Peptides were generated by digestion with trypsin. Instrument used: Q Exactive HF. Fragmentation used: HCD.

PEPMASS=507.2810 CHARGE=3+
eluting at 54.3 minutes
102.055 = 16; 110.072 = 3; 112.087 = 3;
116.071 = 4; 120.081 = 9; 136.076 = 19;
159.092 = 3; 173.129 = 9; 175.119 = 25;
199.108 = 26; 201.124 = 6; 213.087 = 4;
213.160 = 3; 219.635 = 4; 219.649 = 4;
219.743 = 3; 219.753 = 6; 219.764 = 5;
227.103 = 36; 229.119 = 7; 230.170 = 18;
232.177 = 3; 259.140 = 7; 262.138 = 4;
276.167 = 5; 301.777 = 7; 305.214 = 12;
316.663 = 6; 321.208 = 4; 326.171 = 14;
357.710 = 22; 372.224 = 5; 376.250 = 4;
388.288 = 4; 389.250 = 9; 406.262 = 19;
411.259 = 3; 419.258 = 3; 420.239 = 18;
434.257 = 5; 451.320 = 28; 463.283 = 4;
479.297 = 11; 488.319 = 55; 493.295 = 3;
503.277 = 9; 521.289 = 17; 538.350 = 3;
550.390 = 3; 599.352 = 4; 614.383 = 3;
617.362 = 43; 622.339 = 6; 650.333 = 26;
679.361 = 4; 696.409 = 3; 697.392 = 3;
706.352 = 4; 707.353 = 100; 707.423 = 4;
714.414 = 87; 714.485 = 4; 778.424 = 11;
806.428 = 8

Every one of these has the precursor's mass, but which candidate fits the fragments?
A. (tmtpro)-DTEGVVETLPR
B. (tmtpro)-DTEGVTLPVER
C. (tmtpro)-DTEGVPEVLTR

Choose C, (tmtpro)-DTEGVPEVLTR. Totals of matched b and y ions: 8 for A, 8 for B and 12 for C.

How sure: 99%
Assignments: 102.055: imm. E, 112.087: imm. R-NH3, 175.119: y1, 199.108: int PE-CO, 201.124: int EV-CO, 213.160: int VL, 227.103: int PE, 229.119: int EV, 259.140: y2-NH3, 276.167: y2, 305.214: cleaved tag, 326.171: int VPE, 357.710: y6^2, 372.224: y3-NH3, 389.250: y3, 420.239: b1, 488.319: y4, 493.295: a2, 503.277: b2-H2O, 521.289: b2, 599.352: y5-H2O, 617.362: y5, 622.339: a3, 650.333: b3, 679.361: a4, 696.409: y6-H2O, 697.392: y6-NH3, 707.353: b4, 714.414: y6, 778.424: a5, 806.428: b5